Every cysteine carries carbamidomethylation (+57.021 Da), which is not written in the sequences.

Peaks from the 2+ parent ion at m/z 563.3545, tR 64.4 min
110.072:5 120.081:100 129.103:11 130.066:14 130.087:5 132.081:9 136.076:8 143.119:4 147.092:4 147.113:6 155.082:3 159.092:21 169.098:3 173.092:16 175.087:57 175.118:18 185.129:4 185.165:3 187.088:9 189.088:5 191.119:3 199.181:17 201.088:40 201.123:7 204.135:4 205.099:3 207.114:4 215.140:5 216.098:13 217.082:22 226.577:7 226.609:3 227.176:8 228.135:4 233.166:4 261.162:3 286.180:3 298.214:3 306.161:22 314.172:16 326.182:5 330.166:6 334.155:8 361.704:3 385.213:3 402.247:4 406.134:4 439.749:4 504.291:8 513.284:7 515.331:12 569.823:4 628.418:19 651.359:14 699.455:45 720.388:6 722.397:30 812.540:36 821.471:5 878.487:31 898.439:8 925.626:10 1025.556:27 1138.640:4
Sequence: AEILALINLR
Certainty: 99%
Also possible: n/a
Mods: none
Elemental formula: C51H92N14O14
Mass error: +2.4 ppm
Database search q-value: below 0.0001
Residues whose order the peaks leave open: A1-E2, N8-L9
Fragment ions:
173.092  a_2+
175.118  y_1+
201.088  b_2+
286.180  a_3+
298.214  int. ILA
314.172  b_3+
402.247  y_3+
515.331  y_4+
628.418  y_5+
699.455  y_6+
812.540  y_7+
821.471  b_8-NH3+
925.626  y_8+
Further peaks fit a co-eluting peptide: FWSQIFGVAFSNKR, 3+, precursor 562.96. Ions: b_2+ 334.155, y_4+ 504.291, y_5+ 651.359, y_6+ 722.397, y_8+ 878.487, y_9+ 1025.556, y_10+ 1138.640

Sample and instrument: The biological source of the sample is Arabidopsis thaliana. Conditions of this sample: strain: Col-0; genotype: wild type; treatment: 15N metabolic labelling. enzyme=trypsin. The peptide ions were fragmented by HCD; the mass spectrometer was Orbitrap Exploris 240.